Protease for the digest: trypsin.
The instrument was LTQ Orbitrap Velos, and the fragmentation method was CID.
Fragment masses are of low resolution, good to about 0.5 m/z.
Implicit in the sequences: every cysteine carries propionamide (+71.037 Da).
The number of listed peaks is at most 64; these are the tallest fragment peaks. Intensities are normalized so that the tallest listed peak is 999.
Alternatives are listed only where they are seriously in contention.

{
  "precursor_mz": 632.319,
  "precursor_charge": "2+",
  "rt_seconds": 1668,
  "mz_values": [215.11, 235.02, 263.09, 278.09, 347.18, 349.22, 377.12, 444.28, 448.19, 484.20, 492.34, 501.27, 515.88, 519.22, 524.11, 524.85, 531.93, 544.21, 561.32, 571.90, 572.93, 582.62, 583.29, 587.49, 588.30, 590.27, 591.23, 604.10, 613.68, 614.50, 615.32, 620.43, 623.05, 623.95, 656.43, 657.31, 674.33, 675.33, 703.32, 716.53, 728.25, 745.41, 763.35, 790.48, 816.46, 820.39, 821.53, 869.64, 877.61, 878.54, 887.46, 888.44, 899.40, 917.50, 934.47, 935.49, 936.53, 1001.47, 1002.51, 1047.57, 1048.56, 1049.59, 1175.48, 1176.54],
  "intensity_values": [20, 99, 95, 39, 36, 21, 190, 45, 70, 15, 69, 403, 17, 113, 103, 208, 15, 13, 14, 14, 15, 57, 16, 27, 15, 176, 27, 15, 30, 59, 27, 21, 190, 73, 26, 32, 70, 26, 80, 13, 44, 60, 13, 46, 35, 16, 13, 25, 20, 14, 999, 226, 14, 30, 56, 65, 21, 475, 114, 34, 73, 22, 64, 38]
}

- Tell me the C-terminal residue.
  Arginine (R).

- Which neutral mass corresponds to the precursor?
  First m/z − 1.00728, then × 2: 1262.623 Da.

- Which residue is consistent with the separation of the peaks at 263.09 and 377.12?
  A residue mass of 114.04, that of asparagine (N), matches the observed gap of 114.03.

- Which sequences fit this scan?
  VYNPSLAATGDR
Estimated confidence: 0.99

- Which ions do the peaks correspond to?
  y3 +GDR 347.18
y4 +T 448.19
y5 +A 519.22
y6 +A 590.27
y7 +L 703.32
y8 +S 790.48
y9 +P 887.46
y9(2+) 444.28
y10 +N 1001.47
y10(2+) 501.27
b2 +VY 263.09
b3 +N 377.12
b6 +PSL 674.33
b7 +A 745.41
b8 +A 816.46
b9 +T 917.50
b5-17 544.21
b6-18 656.43
b6-17 657.31
b7-17 728.25
b9-18 899.40
a2 235.02
a3 349.22
prec-18(2+) 623.05
y6 isotope 591.23
b6 isotope 675.33
y9 isotope 888.44
y10 isotope 1002.51

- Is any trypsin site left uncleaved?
  No.

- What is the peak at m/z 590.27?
  The peak at m/z 590.27 belongs to y6, i.e. the last 6 residues (AATGDR), charge 1+.

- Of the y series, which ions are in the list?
  y3, y4, y5, y6, y7, y8, y9 and y10.

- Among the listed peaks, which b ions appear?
  b2, b3, b6, b7, b8 and b9.